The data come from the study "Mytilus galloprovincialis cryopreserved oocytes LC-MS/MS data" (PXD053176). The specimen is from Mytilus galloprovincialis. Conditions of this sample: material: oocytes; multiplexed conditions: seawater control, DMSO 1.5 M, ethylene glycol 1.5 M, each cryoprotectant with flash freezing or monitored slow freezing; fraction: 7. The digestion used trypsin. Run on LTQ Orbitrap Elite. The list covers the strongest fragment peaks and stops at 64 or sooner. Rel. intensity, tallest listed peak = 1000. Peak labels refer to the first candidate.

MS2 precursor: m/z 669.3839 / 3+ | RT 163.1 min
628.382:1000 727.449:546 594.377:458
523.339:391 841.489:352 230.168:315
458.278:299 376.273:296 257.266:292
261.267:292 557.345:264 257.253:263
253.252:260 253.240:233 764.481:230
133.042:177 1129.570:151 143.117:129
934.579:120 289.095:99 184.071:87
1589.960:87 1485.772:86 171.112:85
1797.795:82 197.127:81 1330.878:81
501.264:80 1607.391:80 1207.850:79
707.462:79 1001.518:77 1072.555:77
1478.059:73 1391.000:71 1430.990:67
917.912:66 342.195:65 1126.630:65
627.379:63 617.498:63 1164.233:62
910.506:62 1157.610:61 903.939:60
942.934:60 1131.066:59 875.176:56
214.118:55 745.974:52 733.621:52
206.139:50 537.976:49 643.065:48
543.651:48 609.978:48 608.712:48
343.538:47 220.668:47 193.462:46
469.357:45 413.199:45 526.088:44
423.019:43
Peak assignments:
| m/z | ion |
|---|---|
| 376.273 | y1 +K[+229.1629] |
| 523.339 | y2 +F |
| 594.377 | y3 +A |
| 707.462 | y4 +I |
| 764.481 | y5 +G |
| 934.579 | y7 +GI |
| 458.278 | b2 +[+229.1629]-LD |
| 557.345 | b3 +V |
| 628.382 | b4 +A |
| 727.449 | b5 +V |
| 841.489 | b6 +N |
| 1001.518 | b7 +C[+57.0215] |
| 1072.555 | b8 +A |
| 1129.570 | b9 +G |
| 143.117 | int(VA-CO) |
| 171.112 | int(VA) |
| 214.118 | int(VN) |
| 289.095 | int(C[+57.0215]AG) |
| 133.042 | C(cam) immonium |
| 230.168 | intact tag |
Possible sequences:
- [+229.1629]-LDVAVNC[+57.0215]AGIGIAFK[+229.1629] - 99%
Calculated monoisotopic mass: 2005.1436 Da
Mass error: -6.8 ppm
Bond coverage: 13 of 14
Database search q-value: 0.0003
Observed mass: 2005.130 Da